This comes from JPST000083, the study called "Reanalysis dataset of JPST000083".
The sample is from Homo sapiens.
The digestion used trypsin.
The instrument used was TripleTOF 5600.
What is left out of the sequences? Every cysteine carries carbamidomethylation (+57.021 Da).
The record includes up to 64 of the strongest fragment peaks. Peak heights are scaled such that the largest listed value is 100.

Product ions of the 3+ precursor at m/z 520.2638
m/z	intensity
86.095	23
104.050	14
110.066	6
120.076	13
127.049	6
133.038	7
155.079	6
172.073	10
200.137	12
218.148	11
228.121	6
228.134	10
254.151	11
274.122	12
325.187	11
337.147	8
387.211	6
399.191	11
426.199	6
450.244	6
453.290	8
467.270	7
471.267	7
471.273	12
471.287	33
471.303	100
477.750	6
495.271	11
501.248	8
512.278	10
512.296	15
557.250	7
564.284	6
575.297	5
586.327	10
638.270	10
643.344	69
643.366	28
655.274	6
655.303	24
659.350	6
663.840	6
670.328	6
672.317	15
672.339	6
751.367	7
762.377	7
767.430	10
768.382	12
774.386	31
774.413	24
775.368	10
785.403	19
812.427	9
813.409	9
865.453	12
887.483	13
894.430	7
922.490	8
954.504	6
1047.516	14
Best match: GNINICLMGDPGVAK
Estimated confidence: secure
Could also be: none close
Modifications: only the fixed ones; Molecular formula: C65H111N19O21S2; Precursor mass error: +3.4 ppm; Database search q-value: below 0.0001; Protein: DNA replication licensing factor MCM7 (MCM7, P33993); Species: Homo sapiens
Peak assignments:
86.095: imm. L/I
104.050: imm. M
172.073: b(2)
218.148: y(2)
228.134: internal-GVA
254.151: internal-PGV
325.187: internal-PGVA
387.211: internal-ICL
399.191: b(4)
471.287: y(5)
501.248: internal-INIC
512.278: b(5)
586.327: y(6)
643.344: y(7)
655.274: b(6)-NH3
672.317: b(6)
751.367: y(14)++
768.382: b(7)-NH3
774.386: y(8)
785.403: b(7)
887.483: y(9)
1047.516: y(10)